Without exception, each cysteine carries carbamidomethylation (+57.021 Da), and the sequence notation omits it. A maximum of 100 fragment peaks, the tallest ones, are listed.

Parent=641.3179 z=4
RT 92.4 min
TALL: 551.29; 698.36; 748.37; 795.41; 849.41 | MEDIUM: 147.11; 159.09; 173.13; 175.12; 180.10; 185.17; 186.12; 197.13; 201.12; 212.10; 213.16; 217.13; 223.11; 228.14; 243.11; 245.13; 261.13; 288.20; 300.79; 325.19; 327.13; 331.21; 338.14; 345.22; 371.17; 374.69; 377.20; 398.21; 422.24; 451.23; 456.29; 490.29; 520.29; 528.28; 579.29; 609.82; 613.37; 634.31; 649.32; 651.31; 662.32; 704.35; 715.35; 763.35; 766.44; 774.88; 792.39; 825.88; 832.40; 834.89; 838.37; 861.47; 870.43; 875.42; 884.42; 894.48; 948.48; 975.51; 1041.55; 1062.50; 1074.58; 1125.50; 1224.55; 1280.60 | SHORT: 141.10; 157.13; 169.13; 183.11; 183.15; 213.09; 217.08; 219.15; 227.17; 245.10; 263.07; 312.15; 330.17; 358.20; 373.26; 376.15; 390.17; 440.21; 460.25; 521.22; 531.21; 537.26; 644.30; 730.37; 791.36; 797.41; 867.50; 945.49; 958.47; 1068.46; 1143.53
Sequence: KREDDNSGIQHPFGSVPFGYGVR
Conf.: 0.90
Matched intensity: 23%
Precursor neutral mass: 2561.242 Da
Assignments: {"y1": 175.12, "y3": 331.21, "y5": 551.29, "y6": 698.36, "y7": 795.41, "y7++": 398.21, "y8": 894.48, "b5": 644.30, "b10": 1143.53, "b11": 1280.60, "b14++": 791.36, "b15++": 834.89, "b16++": 884.42, "b15-H2O++": 825.88, "b16-H2O++": 875.42}
Probably mixed in: KVYEEVLNVTPNDGFAK (3+), giving y1 147.11, y4 422.24, b5 649.32, y8 849.41, b7 861.47, y9 948.48, b8 975.51, b9 1074.58

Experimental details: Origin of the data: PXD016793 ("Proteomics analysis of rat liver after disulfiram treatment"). Organism of origin: Rattus norvegicus. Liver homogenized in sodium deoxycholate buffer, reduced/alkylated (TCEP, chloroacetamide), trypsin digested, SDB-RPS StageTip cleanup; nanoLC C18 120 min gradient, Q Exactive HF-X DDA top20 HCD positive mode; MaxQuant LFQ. Sample conditions: strain: Sprague-Dawley; material: liver; treatment: none (standard diet alone); dose: 0 mg/kg body weight; medium: standard diet; time: 12 weeks. Protease for the digest: trypsin. Fragmentation | HCD.